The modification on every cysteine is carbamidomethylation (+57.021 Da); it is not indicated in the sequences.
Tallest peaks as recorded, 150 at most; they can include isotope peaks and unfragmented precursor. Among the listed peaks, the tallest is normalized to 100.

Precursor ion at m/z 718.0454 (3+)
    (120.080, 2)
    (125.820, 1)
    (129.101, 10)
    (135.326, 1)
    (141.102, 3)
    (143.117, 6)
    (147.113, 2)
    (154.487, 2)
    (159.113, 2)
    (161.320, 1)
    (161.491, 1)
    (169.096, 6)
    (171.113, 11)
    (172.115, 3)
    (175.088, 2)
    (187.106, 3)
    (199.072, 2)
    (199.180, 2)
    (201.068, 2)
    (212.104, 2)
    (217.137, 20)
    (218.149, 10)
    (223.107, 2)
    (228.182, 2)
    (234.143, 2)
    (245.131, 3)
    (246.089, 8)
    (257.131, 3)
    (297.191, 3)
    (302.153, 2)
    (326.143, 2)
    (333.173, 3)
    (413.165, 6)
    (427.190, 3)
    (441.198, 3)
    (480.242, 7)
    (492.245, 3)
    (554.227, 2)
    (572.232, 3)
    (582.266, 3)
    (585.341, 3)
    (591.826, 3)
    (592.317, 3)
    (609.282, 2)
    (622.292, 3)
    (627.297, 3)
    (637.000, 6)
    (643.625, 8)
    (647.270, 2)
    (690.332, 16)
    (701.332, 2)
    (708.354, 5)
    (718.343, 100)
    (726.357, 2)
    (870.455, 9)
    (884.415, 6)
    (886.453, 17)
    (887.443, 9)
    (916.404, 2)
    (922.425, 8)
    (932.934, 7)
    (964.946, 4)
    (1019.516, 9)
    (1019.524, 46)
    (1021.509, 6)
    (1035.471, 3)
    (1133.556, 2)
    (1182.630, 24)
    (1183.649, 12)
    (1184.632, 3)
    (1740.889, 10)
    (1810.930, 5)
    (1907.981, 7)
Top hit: MLPAN(+0.98)ELTVPAKPVPEETSK - fairly confident
Modifications: deamidation on N5 | Formula: C95H158N22O32S | Monoisotopic mass: 2151.1133 Da | Mass error: +0.5 ppm | Intensity explained: 26% | Protein: Eukaryotic translation initiation factor 4 gamma 3 isoform X1 (LOC113495640, A0A7E5VPR5) | Precursor neutral mass: 2151.114 Da | Residues whose order the peaks leave open: M1-L2, N5-V9, P10-K12, P13-V14, P15-T18
Marked peaks:
147.113: y(1)
234.143: y(2)
690.332: y(6)
886.453: y(8)
1182.630: y(11)
591.826: y(11)²⁺
870.455: y(16)²⁺
1810.930: y(17)
1907.981: y(18)
245.131: b(2)
129.101: y(1)-H2O
217.137: a(2)
297.191: int. PAK
413.165: int. PAN(+0.98)E
627.297: int. PAN(+0.98)ELT

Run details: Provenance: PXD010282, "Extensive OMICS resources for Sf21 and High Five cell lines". Species listed for the study: Spodoptera frugiperda and Trichoplusia ni. Sample conditions: strain: High Five; material: cells; extract: tryptic peptides, high pH reversed-phase prefractionated; method: MaxQuant Andromeda peak list, HCD FTMS. Digested with trypsin. Multiply charged fragments may be listed at their singly charged m/z, since the data were charge-deconvoluted.